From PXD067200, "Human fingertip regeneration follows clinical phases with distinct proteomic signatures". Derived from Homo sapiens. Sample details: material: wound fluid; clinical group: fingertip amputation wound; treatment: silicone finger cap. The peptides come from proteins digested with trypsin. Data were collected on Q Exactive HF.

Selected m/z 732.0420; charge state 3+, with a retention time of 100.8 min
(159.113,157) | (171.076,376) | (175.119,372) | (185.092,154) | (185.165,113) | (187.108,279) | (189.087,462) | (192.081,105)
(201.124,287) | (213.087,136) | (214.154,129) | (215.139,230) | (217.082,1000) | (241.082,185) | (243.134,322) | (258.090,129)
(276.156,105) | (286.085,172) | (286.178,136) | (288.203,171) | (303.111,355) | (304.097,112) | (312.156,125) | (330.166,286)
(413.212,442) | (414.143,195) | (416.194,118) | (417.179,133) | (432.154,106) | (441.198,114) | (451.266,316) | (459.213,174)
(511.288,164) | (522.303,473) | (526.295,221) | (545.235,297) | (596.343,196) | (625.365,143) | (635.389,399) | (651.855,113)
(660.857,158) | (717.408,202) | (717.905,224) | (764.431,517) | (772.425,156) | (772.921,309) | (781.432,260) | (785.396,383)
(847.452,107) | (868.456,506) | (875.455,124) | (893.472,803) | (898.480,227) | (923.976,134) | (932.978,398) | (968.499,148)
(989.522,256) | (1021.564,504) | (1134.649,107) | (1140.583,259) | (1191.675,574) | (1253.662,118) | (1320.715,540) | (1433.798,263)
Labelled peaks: no ion series assigned
Best candidate: unassigned